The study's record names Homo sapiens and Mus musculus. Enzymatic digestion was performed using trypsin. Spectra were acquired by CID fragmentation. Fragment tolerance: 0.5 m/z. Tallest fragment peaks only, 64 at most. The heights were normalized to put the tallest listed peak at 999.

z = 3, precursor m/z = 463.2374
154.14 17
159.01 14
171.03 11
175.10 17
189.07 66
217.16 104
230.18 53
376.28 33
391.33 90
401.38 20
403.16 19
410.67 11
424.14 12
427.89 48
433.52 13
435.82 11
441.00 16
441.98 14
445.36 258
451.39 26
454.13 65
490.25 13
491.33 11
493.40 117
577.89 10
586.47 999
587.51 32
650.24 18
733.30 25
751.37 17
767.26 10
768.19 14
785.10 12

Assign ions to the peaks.
m/z 376.28: y1 +K(tmt)
m/z 427.89: y5^2+
m/z 493.40: y6^2+ +M
m/z 586.47: y7^2+ +W
m/z 391.33: y7^3+
m/z 217.16: b2 +SE
m/z 189.07: a2

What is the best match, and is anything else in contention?
1. SEWMNHINK(tmt) (almost certain, 99%)

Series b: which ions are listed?
b2.

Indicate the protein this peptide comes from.
Pleckstrin homology domain-containing family F member 2 (PLEKHF2, Q9H8W4, Homo sapiens), residues 120 to 128 (other genes whose proteins hold it: 1).

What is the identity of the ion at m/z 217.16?
The peak at m/z 217.16 is assigned to b2, which represents the first 2 residues (SE), charge 1+.